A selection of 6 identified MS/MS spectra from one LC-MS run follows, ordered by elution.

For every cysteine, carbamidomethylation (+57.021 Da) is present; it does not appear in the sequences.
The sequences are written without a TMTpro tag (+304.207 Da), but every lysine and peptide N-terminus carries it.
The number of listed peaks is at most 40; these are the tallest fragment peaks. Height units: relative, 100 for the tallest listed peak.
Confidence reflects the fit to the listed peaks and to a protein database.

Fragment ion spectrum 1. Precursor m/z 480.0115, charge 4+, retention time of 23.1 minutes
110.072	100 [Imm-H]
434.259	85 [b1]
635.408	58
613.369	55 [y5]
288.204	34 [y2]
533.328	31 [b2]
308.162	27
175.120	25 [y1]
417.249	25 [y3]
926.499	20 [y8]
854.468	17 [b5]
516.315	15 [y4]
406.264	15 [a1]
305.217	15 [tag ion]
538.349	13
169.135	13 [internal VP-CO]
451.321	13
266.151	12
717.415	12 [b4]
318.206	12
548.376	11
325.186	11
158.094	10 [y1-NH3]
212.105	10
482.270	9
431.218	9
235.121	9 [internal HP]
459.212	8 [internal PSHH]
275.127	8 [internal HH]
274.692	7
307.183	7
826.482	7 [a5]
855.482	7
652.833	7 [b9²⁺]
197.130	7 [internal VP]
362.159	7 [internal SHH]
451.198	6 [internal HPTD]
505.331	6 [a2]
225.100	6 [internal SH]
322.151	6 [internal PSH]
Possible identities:
1. EVPSHHPTDPVELR | 99%
Formula: C78[13C]7H134N22[15N]2O26; Theoretical neutral mass: 1916.0077 Da; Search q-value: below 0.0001; Precursor neutral mass: 1916.017 Da

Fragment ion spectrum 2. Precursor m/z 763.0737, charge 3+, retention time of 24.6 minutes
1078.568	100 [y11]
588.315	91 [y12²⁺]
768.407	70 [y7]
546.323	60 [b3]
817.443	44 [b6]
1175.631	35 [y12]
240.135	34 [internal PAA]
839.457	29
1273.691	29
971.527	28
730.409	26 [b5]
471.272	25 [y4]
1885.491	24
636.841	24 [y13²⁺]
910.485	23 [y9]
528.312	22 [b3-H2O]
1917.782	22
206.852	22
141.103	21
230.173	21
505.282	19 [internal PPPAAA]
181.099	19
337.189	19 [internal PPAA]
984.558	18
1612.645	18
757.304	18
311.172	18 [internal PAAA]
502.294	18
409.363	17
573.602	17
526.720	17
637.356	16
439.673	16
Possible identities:
1. GPSPSSPTPPPAAAPAEQAPR | 90%
Formula: C94[13C]7H160N26[15N]2O32; Theoretical neutral mass: 2286.1929 Da; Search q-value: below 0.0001; Precursor neutral mass: 2286.199 Da

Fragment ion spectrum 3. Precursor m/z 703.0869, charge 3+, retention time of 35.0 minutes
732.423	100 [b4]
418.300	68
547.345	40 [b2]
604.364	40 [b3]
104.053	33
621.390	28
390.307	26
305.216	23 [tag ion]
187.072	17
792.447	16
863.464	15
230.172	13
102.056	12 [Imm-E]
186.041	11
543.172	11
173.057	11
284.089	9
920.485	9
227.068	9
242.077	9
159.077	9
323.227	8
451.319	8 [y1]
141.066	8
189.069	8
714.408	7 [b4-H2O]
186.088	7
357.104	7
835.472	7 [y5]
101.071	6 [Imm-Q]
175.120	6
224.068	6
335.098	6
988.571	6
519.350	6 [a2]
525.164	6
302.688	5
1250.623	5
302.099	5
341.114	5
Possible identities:
1. ELGQIGTRLTPADK | 90%
Formula: C80[13C]14H161N21[15N]4O28; Theoretical neutral mass: 2106.2294 Da; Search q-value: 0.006; Precursor neutral mass: 2106.239 Da

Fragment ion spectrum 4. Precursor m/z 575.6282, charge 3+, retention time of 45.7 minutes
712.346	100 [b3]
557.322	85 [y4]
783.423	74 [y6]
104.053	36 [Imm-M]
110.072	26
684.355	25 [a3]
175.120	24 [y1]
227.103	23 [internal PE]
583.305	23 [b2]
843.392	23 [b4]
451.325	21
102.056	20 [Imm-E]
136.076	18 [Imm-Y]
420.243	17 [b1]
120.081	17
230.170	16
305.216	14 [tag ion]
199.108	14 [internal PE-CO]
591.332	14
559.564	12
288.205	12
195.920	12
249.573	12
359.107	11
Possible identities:
1. DYEMVPEPVWR | 99%
Formula: C73[13C]7H118N16[15N]2O22S; Theoretical neutral mass: 1723.8564 Da; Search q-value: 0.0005; Precursor neutral mass: 1723.863 Da

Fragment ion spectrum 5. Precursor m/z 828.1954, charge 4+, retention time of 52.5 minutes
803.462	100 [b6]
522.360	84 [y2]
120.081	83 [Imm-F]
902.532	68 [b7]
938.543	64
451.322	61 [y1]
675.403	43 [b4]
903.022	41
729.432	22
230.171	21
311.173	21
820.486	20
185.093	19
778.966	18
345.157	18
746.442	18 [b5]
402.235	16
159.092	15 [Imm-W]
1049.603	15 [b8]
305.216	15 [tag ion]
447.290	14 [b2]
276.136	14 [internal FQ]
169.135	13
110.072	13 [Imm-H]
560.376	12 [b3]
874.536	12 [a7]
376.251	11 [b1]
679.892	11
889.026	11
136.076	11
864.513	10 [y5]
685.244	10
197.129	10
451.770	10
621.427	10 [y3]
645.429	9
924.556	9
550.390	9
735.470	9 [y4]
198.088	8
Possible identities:
1. AALDAGVFQSVWVSTDHDEIENVAK | 90%
Formula: C135[13C]14H231N33[15N]4O47; Theoretical neutral mass: 3308.7174 Da; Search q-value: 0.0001; Precursor neutral mass: 3308.752 Da

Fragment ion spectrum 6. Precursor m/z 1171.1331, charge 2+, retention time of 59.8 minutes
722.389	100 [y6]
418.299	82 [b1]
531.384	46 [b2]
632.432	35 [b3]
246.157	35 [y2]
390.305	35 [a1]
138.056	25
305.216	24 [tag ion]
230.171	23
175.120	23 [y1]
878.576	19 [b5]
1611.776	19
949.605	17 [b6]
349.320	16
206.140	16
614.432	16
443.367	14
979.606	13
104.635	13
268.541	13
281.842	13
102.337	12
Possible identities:
1. LLTVFAYGTYADYLAEAR | 90%
Formula: C104[13C]7H166N22[15N]2O31; Theoretical neutral mass: 2340.2326 Da; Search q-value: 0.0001; Precursor neutral mass: 2340.252 Da

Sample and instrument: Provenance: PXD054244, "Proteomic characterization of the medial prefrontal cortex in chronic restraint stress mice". Source organism: Mus musculus. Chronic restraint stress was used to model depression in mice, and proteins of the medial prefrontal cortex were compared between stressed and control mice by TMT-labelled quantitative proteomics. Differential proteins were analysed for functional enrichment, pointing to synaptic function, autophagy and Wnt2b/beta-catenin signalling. Sample details: material: medial prefrontal cortex. Proteolytic enzyme: trypsin. Source instrument: Orbitrap Fusion Lumos.